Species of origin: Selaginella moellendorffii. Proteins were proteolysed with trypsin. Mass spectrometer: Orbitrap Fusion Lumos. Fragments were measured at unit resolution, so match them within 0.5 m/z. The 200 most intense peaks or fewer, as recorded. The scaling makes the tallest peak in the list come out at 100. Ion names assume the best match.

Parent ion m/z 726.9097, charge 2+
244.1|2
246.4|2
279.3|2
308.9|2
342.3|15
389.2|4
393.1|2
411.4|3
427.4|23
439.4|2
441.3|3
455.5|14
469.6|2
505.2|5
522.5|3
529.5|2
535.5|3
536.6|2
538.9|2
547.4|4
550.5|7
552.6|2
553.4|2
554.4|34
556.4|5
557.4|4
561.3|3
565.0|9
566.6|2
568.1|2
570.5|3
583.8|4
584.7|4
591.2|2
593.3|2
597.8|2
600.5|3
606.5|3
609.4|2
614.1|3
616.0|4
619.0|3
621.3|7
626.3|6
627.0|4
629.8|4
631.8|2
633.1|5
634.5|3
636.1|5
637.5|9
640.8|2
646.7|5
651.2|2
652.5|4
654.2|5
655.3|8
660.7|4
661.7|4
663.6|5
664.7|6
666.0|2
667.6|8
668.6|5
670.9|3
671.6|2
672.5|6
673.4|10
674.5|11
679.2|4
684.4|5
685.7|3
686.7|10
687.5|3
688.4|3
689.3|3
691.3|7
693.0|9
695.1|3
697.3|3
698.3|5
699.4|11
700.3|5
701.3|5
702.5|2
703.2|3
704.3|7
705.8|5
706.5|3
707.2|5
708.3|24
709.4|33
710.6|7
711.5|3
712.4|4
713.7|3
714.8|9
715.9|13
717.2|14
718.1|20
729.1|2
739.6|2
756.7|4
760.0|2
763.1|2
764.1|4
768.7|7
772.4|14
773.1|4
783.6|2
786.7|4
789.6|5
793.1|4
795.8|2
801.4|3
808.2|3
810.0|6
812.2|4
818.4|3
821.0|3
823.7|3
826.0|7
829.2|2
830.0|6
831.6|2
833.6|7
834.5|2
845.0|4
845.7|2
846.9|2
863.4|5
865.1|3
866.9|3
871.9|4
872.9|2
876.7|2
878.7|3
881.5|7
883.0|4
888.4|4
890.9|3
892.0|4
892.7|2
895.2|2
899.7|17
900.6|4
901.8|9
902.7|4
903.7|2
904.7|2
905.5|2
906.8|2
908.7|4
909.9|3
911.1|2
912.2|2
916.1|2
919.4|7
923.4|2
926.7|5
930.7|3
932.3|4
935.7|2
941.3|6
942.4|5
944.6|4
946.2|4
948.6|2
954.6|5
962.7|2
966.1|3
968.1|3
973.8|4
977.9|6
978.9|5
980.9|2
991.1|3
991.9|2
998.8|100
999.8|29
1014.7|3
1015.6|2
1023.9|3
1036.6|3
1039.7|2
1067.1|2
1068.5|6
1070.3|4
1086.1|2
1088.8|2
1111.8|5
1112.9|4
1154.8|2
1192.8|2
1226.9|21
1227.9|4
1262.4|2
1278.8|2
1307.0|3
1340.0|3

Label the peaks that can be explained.
554.4: y4; 667.6: y5 +I; 901.8: y7 +FS; 998.8: y8 +P; 1111.8: y9 +L; 1226.9: y10 +D; 342.3: b3 +LLD; 455.5: b4 +L; 552.6: b5 +P; 699.4: b6 +F; 786.7: b7 +S; 899.7: b8 +I; 1307.0: b11 +PFY; 427.4: a4; 718.1: prec-H2O++; 700.3: b6 isotope; 900.6: b8 isotope; 902.7: y7 isotope; 999.8: y8 isotope; 1112.9: y9 isotope; 1227.9: y10 isotope

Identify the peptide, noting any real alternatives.
LLDLPFSIPFYK
Est. probability: 99%

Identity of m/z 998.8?
The peak at m/z 998.8 comes from y8, that is, the last 8 residues (PFSIPFYK), charge 1+.